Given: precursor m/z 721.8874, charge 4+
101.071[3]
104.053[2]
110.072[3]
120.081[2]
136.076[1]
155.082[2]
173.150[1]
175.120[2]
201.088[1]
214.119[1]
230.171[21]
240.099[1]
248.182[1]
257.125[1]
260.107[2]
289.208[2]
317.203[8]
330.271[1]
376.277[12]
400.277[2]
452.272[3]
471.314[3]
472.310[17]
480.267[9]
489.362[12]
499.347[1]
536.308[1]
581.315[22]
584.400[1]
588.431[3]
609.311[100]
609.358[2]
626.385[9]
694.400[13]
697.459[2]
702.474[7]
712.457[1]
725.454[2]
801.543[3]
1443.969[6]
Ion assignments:
* 376.28 = y1 +K(tmt)
* 489.36 = y2 +L
* 588.43 = y3 +V
* 702.47 = y4 +N
* 801.54 = y5 +V
* 472.31 = b2 +K(tmt)N
* 626.39 = b4 +PG
* 725.45 = b5 +V
* 609.36 = b4-NH3
* 330.27 = a1
* 697.46 = a5
* 214.12 = internal GVG
* 101.07 = Q immonium
* 104.05 = M immonium
* 230.17 = intact tag
Assignment: K(tmt)NPGVGNGDDEAAELMQQVNVLK(tmt)
How sure: 75%
Other possibilities: (tmt)-KNPGVGNGDDEAAELMQQVNVLK(tmt) (confidence 10%)
Same sequence; the site is what is uncertain.
Taxon: Homo sapiens
Observed mass: 2883.520 Da

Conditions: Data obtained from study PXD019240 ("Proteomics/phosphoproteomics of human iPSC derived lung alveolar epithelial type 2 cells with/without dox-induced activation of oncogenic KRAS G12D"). The sample was taken from Homo sapiens. Sample conditions: strain: iPSC line with NKX2-1 GFP and SFTPC tdTomato reporters; material: iPSC-derived alveolar epithelial type 2 cells; genotype: doxycycline-inducible KRAS G12D in AAVS1; extract: whole proteome; tmt mix: doxycycline vs vehicle. Protein cleavage by trypsin. Tandem mass spectra were obtained on Q Exactive HF-X. Multiply charged fragments may be listed at their singly charged m/z, since the data were charge-deconvoluted.